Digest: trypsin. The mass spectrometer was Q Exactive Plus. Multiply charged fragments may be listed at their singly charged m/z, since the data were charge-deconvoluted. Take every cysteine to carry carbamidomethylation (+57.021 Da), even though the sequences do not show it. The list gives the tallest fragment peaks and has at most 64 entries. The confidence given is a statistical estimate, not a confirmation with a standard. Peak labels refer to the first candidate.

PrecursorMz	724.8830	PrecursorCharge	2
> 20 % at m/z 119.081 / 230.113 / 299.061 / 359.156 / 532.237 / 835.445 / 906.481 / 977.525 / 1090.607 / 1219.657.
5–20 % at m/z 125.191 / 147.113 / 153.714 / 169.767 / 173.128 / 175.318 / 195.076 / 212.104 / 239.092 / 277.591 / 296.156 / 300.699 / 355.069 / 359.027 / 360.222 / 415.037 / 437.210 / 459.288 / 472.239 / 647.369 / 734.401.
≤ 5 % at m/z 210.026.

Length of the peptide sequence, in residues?
Peptide length = 14 residues.

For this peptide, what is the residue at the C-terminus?
Lysine, i.e. K.

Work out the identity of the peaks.
230.113 is b2; 977.525 is y10; 359.156 is b3; 906.481 is y9; 835.445 is y8; 1219.657 is y12; 1090.607 is y11; 734.401 is y7; 360.222 is y3; 647.369 is y6; 472.239 is b4; 459.288 is y4; 212.104 is b2-H2O; 147.113 is y1

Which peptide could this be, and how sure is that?
TQEIAATSSTVNVK
Match confidence: 0.99

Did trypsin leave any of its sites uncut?
No missed cleavages.

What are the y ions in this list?
y1, y3, y4, y6, y7, y8, y9, y10, y11 and y12.

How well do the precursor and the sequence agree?
Referenced to the computed m/z of 724.8832, the error is -0.3 ppm.

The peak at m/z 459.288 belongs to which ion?
The peak at m/z 459.288 is the ion y4, which here means the last 4 residues (VNVK), charge 1+.